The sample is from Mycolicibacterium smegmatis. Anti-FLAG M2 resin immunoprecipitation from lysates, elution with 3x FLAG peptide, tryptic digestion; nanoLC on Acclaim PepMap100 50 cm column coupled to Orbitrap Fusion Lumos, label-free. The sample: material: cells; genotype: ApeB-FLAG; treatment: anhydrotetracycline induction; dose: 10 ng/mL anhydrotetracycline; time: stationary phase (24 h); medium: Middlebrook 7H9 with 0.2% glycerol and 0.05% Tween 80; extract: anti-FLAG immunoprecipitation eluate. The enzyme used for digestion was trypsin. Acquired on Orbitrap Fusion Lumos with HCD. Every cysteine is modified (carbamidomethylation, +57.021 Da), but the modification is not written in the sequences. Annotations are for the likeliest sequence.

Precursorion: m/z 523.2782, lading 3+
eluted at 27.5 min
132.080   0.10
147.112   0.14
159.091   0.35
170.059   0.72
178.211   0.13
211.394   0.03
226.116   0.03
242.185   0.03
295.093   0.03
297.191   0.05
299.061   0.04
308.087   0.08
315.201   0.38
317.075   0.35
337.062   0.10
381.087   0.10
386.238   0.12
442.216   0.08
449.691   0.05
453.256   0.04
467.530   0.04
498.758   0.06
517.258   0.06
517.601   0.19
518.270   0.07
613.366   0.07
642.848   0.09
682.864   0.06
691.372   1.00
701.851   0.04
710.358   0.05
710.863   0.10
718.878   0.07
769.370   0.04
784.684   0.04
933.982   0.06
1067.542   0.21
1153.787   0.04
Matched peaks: {"y1 +K": 147.11, "y3 +PA": 315.20, "y4 +A": 386.24, "y6 +NL": 613.37, "y12 2+": 642.85, "y13 2+ +P": 691.37, "y3-H2O": 297.19, "y13-NH3 2+": 682.86, "p-NH3 3+": 517.60, "Imm-W": 159.09}
Call: WPIRGESENLAPAK
Posterior probability: 0.90
Competing matches: none in contention
Elemental formula: C70H110N20O21
Monoisotopic mass: 1566.8154 Da
Mass error: -1.7 ppm
Share of listed intensity explained: 47%
Bond coverage: 6 of 13
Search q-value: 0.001
Species: Mycolicibacterium smegmatis
Observed mass: 1566.813 Da